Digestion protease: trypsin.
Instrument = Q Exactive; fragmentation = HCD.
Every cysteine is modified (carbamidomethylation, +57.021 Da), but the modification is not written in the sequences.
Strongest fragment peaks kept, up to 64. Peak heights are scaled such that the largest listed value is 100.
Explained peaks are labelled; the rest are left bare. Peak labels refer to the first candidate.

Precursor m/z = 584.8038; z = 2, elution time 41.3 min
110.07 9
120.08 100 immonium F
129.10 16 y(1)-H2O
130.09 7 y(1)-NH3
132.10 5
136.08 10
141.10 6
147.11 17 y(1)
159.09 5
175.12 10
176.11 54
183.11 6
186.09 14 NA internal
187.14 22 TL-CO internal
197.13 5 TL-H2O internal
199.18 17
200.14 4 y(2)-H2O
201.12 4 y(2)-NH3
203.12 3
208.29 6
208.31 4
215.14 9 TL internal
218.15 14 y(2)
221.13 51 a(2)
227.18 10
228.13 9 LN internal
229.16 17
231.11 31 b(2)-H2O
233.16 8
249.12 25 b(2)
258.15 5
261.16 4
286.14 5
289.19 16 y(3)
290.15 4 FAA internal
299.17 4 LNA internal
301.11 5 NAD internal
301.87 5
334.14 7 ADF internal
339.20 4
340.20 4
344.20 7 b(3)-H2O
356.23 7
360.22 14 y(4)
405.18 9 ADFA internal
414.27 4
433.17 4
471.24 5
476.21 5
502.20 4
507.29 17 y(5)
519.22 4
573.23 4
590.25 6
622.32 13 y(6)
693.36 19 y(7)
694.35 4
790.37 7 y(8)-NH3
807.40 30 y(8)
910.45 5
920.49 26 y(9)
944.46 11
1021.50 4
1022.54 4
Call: FTLNADFAAAK (0.99)
Share of listed intensity explained: 65%; Bond coverage: 9 of 10; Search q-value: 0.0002; Residues whose order the peaks leave open: F1-T2